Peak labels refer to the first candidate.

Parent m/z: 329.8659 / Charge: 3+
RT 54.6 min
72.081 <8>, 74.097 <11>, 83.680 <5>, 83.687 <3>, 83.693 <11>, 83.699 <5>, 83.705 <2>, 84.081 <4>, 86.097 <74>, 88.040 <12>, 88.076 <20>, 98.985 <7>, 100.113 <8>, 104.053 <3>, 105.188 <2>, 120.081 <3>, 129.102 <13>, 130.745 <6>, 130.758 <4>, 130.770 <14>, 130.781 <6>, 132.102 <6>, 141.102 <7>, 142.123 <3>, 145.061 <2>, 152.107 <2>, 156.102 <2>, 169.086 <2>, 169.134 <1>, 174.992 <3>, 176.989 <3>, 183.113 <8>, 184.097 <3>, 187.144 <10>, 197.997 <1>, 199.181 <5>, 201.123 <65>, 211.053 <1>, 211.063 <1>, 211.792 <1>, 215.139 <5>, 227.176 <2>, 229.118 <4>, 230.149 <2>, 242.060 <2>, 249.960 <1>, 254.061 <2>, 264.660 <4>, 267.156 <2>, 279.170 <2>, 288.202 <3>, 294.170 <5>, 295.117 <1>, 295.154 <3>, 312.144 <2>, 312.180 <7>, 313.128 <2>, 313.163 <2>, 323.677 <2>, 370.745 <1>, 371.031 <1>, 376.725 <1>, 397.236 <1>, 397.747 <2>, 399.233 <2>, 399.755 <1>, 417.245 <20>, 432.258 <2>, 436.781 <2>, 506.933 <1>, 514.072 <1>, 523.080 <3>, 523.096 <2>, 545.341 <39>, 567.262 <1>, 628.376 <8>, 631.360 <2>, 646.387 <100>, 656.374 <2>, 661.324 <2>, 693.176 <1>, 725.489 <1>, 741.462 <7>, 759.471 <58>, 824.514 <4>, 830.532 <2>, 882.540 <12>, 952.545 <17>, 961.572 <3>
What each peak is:
y1 +L 132.10
y2 +R 288.20
y3 +E 417.25
y4 +K 545.34
y5 +T 646.39
y6 +L 759.47
y7^2+ +L 436.78
b2 +DL 229.12
y3-18 399.23
y4-17^2+ 264.66
y5-18 628.38
y6-18 741.46
a1 88.04
a2 201.12
internal LT-28 187.14
internal LL-28 199.18
internal LT 215.14
internal LL 227.18
internal TK 230.15
immonium K-17 84.08
immonium L/I 86.10
ID: DLLTKERL - almost certain, 99%
Modified residues: none
Calculated mass: 986.5760 Da
Intensity explained: 62%
Backbone bonds with an ion: 7 of 7
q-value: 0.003
Order not fixed by the main ion series: none

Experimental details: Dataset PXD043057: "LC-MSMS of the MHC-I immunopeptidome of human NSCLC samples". The sample was taken from Homo sapiens. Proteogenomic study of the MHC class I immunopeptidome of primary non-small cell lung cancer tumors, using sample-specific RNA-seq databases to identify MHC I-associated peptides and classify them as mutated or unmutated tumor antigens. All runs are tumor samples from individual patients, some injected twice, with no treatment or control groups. Conditions of this sample: material: lung tumor tissue; clinical group: non-small cell lung carcinoma; extract: MHC class I immunoprecipitation (W6/32), eluted peptides. These are peptides measured without any protease digest. Which instrument? orbitrap.